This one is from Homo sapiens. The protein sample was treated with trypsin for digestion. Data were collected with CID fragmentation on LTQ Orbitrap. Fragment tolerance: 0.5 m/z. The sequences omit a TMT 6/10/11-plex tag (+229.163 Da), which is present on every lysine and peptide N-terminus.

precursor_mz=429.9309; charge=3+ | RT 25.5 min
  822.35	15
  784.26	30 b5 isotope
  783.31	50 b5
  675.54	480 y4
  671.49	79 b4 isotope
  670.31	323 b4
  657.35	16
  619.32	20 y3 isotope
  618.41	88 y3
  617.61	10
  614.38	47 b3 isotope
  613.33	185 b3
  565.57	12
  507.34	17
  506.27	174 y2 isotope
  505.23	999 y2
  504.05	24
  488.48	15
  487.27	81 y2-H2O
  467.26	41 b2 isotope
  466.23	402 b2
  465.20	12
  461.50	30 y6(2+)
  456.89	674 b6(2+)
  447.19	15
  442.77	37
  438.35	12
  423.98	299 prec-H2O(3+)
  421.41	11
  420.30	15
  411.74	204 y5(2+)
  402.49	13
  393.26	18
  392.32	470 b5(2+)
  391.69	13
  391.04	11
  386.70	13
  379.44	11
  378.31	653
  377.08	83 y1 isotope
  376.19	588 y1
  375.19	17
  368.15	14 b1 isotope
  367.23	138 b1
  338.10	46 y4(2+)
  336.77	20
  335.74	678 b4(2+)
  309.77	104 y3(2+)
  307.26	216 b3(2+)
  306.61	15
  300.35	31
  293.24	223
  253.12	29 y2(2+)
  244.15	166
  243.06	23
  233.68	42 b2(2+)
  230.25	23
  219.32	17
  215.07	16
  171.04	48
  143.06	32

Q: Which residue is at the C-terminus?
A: Lysine, symbol K.

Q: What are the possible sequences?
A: HVFGLEK
Reliability: 0.99

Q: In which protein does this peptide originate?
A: Actin maturation protease (ACTMAP, Q5BKX5), residues 71 to 77.

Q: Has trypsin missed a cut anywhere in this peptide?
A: Zero missed sites.